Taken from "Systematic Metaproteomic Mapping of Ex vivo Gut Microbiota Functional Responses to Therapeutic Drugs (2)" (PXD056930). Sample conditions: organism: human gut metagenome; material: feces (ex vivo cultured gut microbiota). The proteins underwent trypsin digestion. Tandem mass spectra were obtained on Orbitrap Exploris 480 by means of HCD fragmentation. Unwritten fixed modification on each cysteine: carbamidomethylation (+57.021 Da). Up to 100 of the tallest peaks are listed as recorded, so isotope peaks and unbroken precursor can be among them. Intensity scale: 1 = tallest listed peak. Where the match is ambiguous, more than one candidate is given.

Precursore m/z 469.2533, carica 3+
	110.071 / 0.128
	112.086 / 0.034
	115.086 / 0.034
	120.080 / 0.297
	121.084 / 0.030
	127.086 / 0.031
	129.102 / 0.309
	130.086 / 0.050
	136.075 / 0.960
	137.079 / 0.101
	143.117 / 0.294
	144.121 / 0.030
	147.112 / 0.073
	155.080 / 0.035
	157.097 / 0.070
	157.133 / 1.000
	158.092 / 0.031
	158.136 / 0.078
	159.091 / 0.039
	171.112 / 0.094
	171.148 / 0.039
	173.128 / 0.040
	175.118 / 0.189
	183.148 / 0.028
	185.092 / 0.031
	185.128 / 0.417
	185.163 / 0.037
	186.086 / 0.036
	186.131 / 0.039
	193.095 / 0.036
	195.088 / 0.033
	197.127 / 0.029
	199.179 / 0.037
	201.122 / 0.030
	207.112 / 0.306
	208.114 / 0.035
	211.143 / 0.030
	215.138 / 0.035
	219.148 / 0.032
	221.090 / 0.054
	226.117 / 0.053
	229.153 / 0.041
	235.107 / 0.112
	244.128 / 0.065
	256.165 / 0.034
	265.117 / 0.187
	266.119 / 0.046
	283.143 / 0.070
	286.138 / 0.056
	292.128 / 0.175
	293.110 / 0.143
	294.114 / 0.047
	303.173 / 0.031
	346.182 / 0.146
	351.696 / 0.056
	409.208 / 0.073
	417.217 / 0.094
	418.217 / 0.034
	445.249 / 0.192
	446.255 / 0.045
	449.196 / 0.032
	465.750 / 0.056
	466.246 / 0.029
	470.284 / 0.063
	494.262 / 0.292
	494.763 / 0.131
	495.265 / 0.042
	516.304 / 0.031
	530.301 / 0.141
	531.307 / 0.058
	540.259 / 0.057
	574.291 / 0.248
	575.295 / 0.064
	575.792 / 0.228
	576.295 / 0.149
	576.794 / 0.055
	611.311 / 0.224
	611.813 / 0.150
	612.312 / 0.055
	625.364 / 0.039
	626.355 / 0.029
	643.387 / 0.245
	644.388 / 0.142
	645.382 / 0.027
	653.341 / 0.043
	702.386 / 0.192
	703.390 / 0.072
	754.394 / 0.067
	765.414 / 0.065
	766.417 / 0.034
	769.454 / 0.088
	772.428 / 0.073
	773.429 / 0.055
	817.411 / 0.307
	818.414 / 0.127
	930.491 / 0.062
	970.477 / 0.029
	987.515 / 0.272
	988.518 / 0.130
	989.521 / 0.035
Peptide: ALAYGLDKEVGNR - 99%
Mods: none; Formula: C61H100N18O20; Calculated mass: 1404.7361 Da; Intensity explained: 71%; Bonds covered: 10 of 12; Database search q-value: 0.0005; Measured neutral mass: 1404.738 Da; Cleavage: one end was not made by the enzyme; Stretches of unproven order: A1-L2, G11-N12
Ion assignments: a2+ at 157.133, Imm-Y at 136.075, b2+ at 185.128, internal-VG-CO at 129.102, y7+ at 817.411, internal-AY-CO at 207.112, internal-GL-CO at 143.117, y9++ at 494.262, y9+ at 987.515, y5+ at 574.291, y10++ at 575.792, y11++ at 611.311, y6+ at 702.386, y4+ at 445.249, y1+ at 175.118, internal-AYG at 292.128, y11++ M+1 at 611.813, y10++ M+1 at 576.295, y3+ at 346.182, y9++ M+1 at 494.763, y9+ M+1 at 988.518, y7+ M+1 at 818.414, internal-AY at 235.107, Imm-Y M+1 at 137.079, internal-GL at 171.112, a2+ M+1 at 158.136, y7++ at 409.208, y6+ M+1 at 703.390, internal-VG at 157.097, internal-DK at 244.128, y5+ M+1 at 575.295, y8+ at 930.491, y8++ at 465.750, y6++ at 351.696, internal-GLD at 286.138, y10++ M+2 at 576.794, y11++ M+2 at 612.312, internal-YG at 221.090, y4+ M+1 at 446.255, y9++ M+2 at 495.265, b2+ M+1 at 186.131, internal-YG-CO at 193.095, internal-AY-CO M+1 at 208.114, y9+ M+2 at 989.521, Imm-R-NH3 at 112.086, b3+ at 256.165, y1-NH3+ at 158.092, internal-GL-CO M+1 at 144.121